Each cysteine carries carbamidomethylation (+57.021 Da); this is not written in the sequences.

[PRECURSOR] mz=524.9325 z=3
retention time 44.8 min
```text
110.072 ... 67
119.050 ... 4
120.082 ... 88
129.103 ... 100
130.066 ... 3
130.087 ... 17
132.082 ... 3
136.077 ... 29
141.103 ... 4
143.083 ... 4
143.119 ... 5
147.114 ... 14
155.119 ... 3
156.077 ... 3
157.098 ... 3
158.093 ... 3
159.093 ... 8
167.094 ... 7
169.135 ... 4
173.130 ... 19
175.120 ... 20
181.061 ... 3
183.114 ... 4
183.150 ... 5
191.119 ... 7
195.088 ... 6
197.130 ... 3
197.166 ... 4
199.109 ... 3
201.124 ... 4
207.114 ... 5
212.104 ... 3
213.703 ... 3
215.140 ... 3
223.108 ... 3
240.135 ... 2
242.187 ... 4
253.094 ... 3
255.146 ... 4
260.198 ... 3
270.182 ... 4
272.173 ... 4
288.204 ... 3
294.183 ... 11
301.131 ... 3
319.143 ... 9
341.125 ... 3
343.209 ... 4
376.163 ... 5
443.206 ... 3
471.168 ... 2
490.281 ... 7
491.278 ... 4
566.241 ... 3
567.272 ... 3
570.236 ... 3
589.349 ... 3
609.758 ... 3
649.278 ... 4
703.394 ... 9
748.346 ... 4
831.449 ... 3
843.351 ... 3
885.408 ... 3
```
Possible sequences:
1. IKLSMDHVCLGHY: confident
PTMs: only the fixed ones
Formula: C69H109N19O19S2
Precursor error: +10.7 ppm
Intensity explained: 25%
Cleavages seen: 8 of 12
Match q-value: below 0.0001
From protein: Legumain (LGMN, Q99538)
Order not fixed by the main ion series: I1-K2, M5-D6, C9-L10, H12-Y13
Matched peaks:
| m/z | ion |
|---|---|
| 319.14 | y2 |
| 376.16 | y3 |
| 649.28 | y5 |
| 748.35 | y6 |
| 885.41 | y7 |
| 443.21 | y7^2 |
| 566.24 | y9^2 |
| 609.76 | y10^2 |
| 242.19 | b2 |
| 301.13 | y2-H2O |
| 169.14 | b3-H2O^2 |
| 471.17 | internal SMDH |
| 110.07 | Imm-H |
| 136.08 | Imm-Y |

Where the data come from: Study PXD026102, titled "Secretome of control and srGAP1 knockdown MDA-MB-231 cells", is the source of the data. The material is from Homo sapiens. Experimental condition: strain: MDA-MB-231; material: conditioned medium (secretome); health: breast cancer; time: 48 h conditioning. The proteins underwent trypsin digestion. Acquisition was done on Q Exactive HF.